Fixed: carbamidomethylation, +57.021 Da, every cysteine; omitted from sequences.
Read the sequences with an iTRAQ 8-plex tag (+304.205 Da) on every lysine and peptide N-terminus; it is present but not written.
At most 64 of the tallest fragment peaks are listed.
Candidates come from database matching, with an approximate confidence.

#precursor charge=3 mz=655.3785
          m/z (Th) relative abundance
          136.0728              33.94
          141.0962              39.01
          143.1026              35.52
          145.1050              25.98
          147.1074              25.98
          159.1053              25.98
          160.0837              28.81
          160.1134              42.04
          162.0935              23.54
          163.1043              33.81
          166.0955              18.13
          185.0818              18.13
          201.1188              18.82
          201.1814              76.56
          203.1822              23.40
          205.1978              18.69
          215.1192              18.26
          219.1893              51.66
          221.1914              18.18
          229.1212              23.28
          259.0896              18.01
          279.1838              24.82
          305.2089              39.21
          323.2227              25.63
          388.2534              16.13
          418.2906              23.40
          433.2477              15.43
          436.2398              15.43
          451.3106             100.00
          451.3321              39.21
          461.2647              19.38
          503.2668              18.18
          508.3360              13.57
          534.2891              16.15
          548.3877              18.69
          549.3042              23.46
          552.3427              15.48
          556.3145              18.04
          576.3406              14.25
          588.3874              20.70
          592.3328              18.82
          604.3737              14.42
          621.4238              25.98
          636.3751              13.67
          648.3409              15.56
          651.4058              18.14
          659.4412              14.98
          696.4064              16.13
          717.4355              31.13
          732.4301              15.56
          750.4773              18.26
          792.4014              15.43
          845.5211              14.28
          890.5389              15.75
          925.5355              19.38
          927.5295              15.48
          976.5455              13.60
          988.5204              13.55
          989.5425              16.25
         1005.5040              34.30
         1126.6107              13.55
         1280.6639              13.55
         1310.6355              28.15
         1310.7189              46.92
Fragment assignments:
  451.3106 y1
  418.2906 b1
  588.3874 b3
  717.4355 b4
  989.5425 b7
  305.2089 cleaved tag
Peptide call: LLGEANSPQEGLK
Reliability: probable
Also possible: none close
Theoretical neutral mass: 1963.1200 Da
Bond coverage: 5 of 12
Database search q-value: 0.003

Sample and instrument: Organism(s): Arachis hypogaea. Experimental condition: run type: fraction series; material: shell; extract: high-pH reversed-phase peptide fraction; itraq channels: mixed treatment conditions. Cleaved with trypsin. MS used: TripleTOF 5600.